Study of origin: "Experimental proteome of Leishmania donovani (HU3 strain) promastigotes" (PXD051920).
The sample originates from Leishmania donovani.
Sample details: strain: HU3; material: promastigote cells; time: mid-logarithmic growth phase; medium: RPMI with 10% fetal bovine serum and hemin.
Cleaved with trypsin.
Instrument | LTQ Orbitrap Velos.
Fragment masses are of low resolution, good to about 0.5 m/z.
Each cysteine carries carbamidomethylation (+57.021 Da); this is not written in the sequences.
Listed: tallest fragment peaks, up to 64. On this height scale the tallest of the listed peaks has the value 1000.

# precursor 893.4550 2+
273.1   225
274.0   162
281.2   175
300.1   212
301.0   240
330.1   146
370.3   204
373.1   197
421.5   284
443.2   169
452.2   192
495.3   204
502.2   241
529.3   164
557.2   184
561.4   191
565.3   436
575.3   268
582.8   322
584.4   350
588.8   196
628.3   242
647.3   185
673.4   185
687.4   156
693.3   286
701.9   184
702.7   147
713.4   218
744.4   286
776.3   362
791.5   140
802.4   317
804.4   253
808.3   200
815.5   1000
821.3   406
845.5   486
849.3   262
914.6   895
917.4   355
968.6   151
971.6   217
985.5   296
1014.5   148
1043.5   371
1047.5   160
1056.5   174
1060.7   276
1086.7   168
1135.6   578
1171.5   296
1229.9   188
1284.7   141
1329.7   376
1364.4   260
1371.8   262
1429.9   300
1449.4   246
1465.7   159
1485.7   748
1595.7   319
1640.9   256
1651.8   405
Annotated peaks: 273.1 a2 | 301.0 b2 | 330.1 a3 | 502.2 b5 | 529.3 y5 | 673.4 y7 | 744.4 y8 | 815.5 y9 | 914.6 y10 | 971.6 b10 | 985.5 y11 | 1014.5 a11 | 1056.5 y12 | 1171.5 y13 | 1284.7 y14 | 1371.8 y15 | 1485.7 y17
Candidates:
#1 HYGGSLDAAVAASGPSVAR [99%]
PTMs: none | Calculated monoisotopic mass: 1784.8806 Da | Mass error: +8.3 ppm | Bond coverage: 11 of 18 | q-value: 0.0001 | Measured neutral mass: 1784.895 Da | Residues whose order the peaks leave open: H1-Y2, S13-G14, P15-R19